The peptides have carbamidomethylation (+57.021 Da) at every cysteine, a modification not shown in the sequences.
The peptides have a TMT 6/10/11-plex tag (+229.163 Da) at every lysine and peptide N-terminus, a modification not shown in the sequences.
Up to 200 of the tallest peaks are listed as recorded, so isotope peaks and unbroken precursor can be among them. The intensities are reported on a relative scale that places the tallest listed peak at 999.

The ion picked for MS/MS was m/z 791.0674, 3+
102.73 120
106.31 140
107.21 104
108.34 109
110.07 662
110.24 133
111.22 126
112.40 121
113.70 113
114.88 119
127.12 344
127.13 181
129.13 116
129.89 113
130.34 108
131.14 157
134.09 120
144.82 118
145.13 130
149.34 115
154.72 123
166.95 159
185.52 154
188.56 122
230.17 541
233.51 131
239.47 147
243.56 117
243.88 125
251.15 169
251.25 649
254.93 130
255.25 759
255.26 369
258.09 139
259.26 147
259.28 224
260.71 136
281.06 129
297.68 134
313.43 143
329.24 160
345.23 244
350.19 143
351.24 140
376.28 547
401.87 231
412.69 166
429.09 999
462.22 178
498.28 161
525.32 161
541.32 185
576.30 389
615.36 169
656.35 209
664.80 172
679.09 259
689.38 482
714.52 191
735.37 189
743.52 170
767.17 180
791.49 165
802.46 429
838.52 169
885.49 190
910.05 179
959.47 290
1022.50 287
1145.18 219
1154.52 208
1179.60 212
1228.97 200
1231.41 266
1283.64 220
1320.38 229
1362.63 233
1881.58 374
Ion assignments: 345.23: y3 +IGR; 959.47: y8; 576.30: b3 +TNM; 689.38: b4 +L; 802.46: b5 +L; 656.35: b10 2+; 110.07: Imm-H; 230.17: tag ion; 127.12: reporter ion; 127.13: reporter ion; 129.13: reporter ion; 131.14: reporter ion
Plausible peptides:
1. TNMLLHLDGSTPICEDIGR (0.90)
Mods: only the fixed ones
Error: -3.0 ppm
Matched intensity: 23%
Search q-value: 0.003
Protein match: Mitochondrial-processing peptidase subunit beta (A0A3Q2C815)
Taxon: Cyprinodon variegatus
Precursor neutral mass: 2370.180 Da

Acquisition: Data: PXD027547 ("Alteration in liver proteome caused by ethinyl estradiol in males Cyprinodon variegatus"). Species sampled: Cyprinodon variegatus. Sample conditions: run type: fraction series; material: liver; sex: male; TMT mix: 5 ethinyl estradiol 100 ng/L pools and 5 solvent control (DMSO) pools; time: 7 days exposure. The digesting enzyme was trypsin. The instrument used was LTQ Orbitrap Elite.